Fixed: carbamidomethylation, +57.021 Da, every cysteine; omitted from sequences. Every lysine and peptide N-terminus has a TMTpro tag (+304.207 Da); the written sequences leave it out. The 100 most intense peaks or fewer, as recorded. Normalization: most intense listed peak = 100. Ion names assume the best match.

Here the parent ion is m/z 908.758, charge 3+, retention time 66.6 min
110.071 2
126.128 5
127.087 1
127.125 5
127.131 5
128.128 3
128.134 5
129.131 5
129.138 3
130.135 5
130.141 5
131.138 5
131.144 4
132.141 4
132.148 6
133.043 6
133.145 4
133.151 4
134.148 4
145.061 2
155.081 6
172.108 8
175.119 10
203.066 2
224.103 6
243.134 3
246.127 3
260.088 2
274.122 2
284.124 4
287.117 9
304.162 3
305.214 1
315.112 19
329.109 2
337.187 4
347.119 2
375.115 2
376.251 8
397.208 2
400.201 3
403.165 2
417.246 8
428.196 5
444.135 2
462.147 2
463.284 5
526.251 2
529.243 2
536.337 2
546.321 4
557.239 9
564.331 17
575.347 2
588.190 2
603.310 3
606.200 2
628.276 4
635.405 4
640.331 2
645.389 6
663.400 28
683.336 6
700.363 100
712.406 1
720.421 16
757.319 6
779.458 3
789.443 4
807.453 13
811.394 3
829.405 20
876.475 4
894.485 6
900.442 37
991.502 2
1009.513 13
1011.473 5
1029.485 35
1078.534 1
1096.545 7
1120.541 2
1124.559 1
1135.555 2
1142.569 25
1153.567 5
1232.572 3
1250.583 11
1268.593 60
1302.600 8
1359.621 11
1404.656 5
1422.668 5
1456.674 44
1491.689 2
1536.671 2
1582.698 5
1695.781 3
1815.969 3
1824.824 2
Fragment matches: 175.119 (y1) | 304.162 (y2) | 417.246 (y3) | 603.310 (y5) | 700.363 (y6) | 829.405 (y7) | 900.442 (y8) | 1029.485 (y9) | 1142.569 (y10) | 1302.600 (y11) | 1359.621 (y12) | 1456.674 (y13) | 376.251 (b1) | 463.284 (b2) | 564.331 (b3) | 663.400 (b4) | 720.421 (b5) | 807.453 (b6) | 894.485 (b7) | 1009.513 (b8) | 1096.545 (b9) | 1153.567 (b10) | 1268.593 (b11) | 1422.668 (b13) | 1582.698 (b14) | 1695.781 (b15) | 1824.824 (b16) | 683.336 (y6-NH3) | 811.394 (y7-H2O) | 1011.473 (y9-H2O) | 1124.559 (y10-H2O) | 546.321 (b3-H2O) | 645.389 (b4-H2O) | 789.443 (b6-H2O) | 876.475 (b7-H2O) | 991.502 (b8-H2O) | 1078.534 (b9-H2O) | 1135.555 (b10-H2O) | 1250.583 (b11-H2O) | 1404.656 (b13-H2O) | 536.337 (a3) | 635.405 (a4) | 779.458 (a6) | 127.087 (int(PG-CO)) | 145.061 (int(GS)) | 155.081 (int(PG)) | 203.066 (int(SD)) | 243.134 (int(LE)) | 246.127 (int(CL-CO)) | 260.088 (int(DSG)) | 274.122 (int(CL)) | 284.124 (int(EPG)) | 315.112 (int(PGC)) | 347.119 (int(GSSD)) | 375.115 (int(DSGD)) | 397.208 (int(PGEL)) | 403.165 (int(CLE)) | 428.196 (int(PGCL)) | 526.251 (int(PGELE)) | 557.239 (int(PGCLE)) | 628.276 (int(PGCLEA)) | 133.043 (Imm-C(cam)) | 305.214 (cleaved tag) | 126.128 (reporter) | 127.125 (reporter) | 127.131 (reporter) | 128.128 (reporter) | 128.134 (reporter) | 129.131 (reporter) | 129.138 (reporter) | 130.135 (reporter) | 130.141 (reporter) | 131.138 (reporter) | 131.144 (reporter) | 132.141 (reporter) | 132.148 (reporter) | 133.145 (reporter) | 133.151 (reporter) | 134.148 (reporter)
Best match: ASTVGSSDSGDPGCLEAEPGELER (99%)
PTMs: only the fixed ones; Formula: C104[13C]7H179N29[15N]2O46S; Cleavages seen: 22 of 23; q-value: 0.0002; From protein: Myosin phosphatase Rho-interacting protein (Mprip, Q9ERE6); Taxon: Rattus norvegicus; Measured neutral mass: 2723.252 Da; Residues the ladder does not order: G20-E21

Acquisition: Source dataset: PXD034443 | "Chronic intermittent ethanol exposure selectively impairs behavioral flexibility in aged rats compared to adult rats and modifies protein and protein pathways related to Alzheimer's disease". The sample was sourced from Rattus norvegicus. Conditions of this sample: material: hippocampus; time: young adult (8 weeks old at start); tmt mix: ethanol gavage and water gavage rats; fraction: 1. Proteins were subjected to digestion with trypsin. Note that the instrument was Q Exactive HF.